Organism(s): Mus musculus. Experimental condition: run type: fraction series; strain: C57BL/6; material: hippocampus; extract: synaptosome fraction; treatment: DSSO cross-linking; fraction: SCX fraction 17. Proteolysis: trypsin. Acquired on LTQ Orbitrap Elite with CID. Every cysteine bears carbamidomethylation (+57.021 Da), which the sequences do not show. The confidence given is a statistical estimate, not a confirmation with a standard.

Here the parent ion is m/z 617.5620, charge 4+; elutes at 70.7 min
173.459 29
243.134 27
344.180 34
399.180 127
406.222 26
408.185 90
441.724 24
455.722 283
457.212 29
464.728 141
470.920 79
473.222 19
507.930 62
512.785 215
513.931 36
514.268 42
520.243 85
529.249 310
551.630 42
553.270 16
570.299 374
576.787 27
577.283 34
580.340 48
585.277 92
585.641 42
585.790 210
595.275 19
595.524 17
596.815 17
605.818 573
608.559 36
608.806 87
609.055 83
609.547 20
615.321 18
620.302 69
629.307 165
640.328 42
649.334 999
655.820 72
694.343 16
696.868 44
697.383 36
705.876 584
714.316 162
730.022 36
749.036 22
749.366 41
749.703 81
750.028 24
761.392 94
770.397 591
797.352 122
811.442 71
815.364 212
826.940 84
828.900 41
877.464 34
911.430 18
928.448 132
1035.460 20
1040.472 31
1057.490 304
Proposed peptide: [+43.0058]-RQEGAETLELSADGRPVTTHTR
ID confidence: 0.25
Neutral mass: 2466.219 Da
Annotated peaks: 243.134 = int LE; 344.180 = int ETL; 399.180 = b7-H2O 2+; 406.222 = y7 2+; 408.185 = b7 2+; 455.722 = b8-H2O 2+; 457.212 = b3; 464.728 = b8 2+; 470.920 = y13 3+; 473.222 = int ETLE; 512.785 = y9 2+; 513.931 = y14 3+; 514.268 = y4; 520.243 = b9-H2O 2+; 529.249 = b9 2+; 551.630 = y15 3+; 570.299 = y10 2+; 576.787 = b10-H2O 2+; 577.283 = b10-NH3 2+; 585.277 = b5; 585.790 = b10 2+; 596.815 = y11-H2O 2+; 605.818 = y11 2+; 615.321 = y5; 620.302 = b11-H2O 2+; 629.307 = b11 2+; 640.328 = y12-H2O 2+; 649.334 = y12 2+; 655.820 = b12-H2O 2+; 696.868 = y13-H2O 2+; 705.876 = y13 2+; 714.316 = b6; 761.392 = y14-H2O 2+; 770.397 = y14 2+; 797.352 = b7-H2O; 811.442 = y7; 815.364 = b7; 826.940 = y15 2+; 828.900 = b15 2+; 877.464 = y16 2+; 928.448 = b8; 1040.472 = b9-NH3; 1057.490 = b9